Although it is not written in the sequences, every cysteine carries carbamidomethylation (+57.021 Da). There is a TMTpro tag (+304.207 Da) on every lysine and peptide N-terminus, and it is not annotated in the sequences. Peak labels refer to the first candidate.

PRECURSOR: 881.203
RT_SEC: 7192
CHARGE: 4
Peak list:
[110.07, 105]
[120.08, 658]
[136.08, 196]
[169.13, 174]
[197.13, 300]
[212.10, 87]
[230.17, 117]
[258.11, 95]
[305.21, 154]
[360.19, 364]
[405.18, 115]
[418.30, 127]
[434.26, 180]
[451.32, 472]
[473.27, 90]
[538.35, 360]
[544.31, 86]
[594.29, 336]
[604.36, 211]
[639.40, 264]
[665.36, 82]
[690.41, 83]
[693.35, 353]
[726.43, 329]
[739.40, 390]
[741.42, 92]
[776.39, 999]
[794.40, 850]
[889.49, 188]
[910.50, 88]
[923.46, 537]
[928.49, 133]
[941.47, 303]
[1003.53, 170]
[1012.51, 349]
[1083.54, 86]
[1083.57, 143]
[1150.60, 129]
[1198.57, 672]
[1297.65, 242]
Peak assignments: imm. F at 120.08, imm. Y at 136.08, VP-CO internal at 169.13, VP internal at 197.13, AAD internal at 258.11, cleaved tag at 305.21, PVY internal at 360.19, FAAD internal at 405.18, b1 at 434.26, y1 at 451.32, PVYI internal at 473.27, y2 at 538.35, PVYIA internal at 544.31, b2 at 594.29, y3 at 639.40, a3 at 665.36, b3 at 693.35, y4 at 726.43, b4-H2O at 776.39, b4 at 794.40, y5 at 889.49, b5-H2O at 923.46, b5 at 941.47, y6 at 1003.53, b6 at 1012.51, b7 at 1083.54, y7 at 1150.60, b8 at 1198.57, b9 at 1297.65
Best match: ECVTFAADVPVYIAGQQAFFNYSTSK, 0.99
Chemical formula: C149[13C]14H243N33[15N]4O47S
Monoisotopic mass: 3520.7834 Da
Cleavages seen: 16 of 25
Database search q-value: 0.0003
From protein: Heterogeneous nuclear ribonucleoprotein L-like (Hnrnpll, Q921F4)
Position in protein: 175-200
Organism: Mus musculus
Neutral mass: 3520.783 Da
Residues the ladder does not order: P10-F19

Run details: Derived from Mus musculus. The sample: material: chondrocytes; extract: total protein (unenriched); fraction: 11. Cleaved with trypsin. Measurements were performed with Orbitrap Fusion Lumos as the instrument.